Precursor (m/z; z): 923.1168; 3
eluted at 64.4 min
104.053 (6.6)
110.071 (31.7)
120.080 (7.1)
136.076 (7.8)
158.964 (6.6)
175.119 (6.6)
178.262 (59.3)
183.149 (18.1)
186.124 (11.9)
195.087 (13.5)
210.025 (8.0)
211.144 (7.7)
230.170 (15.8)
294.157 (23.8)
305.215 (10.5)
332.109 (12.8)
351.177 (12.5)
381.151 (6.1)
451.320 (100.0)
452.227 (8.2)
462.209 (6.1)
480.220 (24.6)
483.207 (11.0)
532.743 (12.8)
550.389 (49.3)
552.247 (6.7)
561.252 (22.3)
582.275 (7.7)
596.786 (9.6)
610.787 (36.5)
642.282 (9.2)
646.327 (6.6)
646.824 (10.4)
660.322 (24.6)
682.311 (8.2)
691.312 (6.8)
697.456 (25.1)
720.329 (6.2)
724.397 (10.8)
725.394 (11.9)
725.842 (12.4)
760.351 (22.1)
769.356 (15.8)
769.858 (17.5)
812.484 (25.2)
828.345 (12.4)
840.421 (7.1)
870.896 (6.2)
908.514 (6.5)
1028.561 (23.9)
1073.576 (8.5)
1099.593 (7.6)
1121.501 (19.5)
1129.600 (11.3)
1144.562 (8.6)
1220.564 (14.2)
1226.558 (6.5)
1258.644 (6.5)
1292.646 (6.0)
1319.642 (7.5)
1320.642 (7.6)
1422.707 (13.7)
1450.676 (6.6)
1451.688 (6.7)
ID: VGHGEPSDRADVVMSMATDDFVK[TMTpro]
How sure: very high, 99%
Modifications: a TMTpro tag on K23
Formula: C111[13C]7H188N30[15N]2O40S2
Error: +0.3 ppm
Share of listed intensity explained: 66%
Cleavages seen: 14 of 22
From protein: Hydroxysteroid dehydrogenase-like protein 2 (Hsdl2, Q2TPA8)
Location: 428-450
Neutral mass: 2766.329 Da
Residues the ladder does not order: V1-H3, P6-D11, T18-D19
Peak identities: 451.32 is y1, 550.39 is y2, 610.79 is b12++, 110.07 is imm H, 812.48 is y4, 697.46 is y3, 480.22 is b5, 660.32 is b13++, 1028.56 is y6, 294.16 is b3, 561.25 is b11++, 760.35 is b15-H2O++, 1121.50 is b11, 769.86 is b15++ isotope, 769.36 is b15++, 1220.56 is b12, 195.09 is GH internal, 332.11 is TDD internal, 351.18 is b4, 725.84 is b14++, 305.22 is tag ion, 642.28 is PSDRAD internal, 1144.56 is y18++, 452.23 is a5, 1099.59 is y7, 1320.64 is b13 isotope, 1319.64 is b13, 120.08 is imm F, 1451.69 is b14 isotope, 552.25 is b11-H2O++, 104.05 is imm M, 1450.68 is b14, 381.15 is GHGE internal, 462.21 is b5-H2O

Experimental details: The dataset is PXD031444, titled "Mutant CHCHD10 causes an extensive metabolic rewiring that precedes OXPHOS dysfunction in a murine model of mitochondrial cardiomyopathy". The sample was obtained from Mus musculus. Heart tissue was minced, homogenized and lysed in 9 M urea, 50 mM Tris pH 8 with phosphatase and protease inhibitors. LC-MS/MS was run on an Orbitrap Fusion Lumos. The digesting enzyme was trypsin. Fragment spectra were generated by HCD and measured on Orbitrap Fusion Lumos.